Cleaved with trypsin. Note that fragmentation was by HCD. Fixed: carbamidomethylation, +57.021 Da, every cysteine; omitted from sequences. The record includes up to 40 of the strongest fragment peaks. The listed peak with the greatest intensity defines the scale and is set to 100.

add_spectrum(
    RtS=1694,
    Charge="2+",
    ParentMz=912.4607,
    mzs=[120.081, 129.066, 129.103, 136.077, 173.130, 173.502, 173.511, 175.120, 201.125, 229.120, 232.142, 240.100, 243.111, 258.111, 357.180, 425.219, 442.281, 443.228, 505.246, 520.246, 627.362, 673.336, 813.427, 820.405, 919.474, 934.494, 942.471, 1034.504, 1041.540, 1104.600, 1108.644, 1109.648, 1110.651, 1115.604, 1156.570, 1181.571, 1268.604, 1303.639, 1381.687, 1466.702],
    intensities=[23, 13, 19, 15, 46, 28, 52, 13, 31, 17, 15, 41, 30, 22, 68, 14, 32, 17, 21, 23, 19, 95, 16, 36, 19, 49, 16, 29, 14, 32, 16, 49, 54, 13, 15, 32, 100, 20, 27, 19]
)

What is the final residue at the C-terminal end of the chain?
K, lysine.

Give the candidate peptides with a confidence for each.
SIGGQISFDVFPAGWDK, probability 99%

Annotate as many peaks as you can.
  505.246 y4
  673.336 y6
  820.405 y7
  919.474 y8
  1034.504 y9
  1181.571 y10
  1268.604 y11
  1381.687 y12
  201.125 b2
  443.228 b5
  129.103 y1-H2O
  425.219 b5-H2O
  173.130 a2
  129.066 internal AG
  243.111 internal GGQ
  120.081 immonium F

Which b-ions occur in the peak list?
b2 and b5.

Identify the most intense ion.
You are looking at y11 at m/z 1268.604, which corresponds to the last 11 residues (SFDVFPAGWDK), charge 1+.

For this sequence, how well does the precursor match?
The m/z calculates to 912.4518, so the error is +9.8 ppm.

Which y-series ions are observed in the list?
y4, y6, y7, y8, y9, y10, y11 and y12.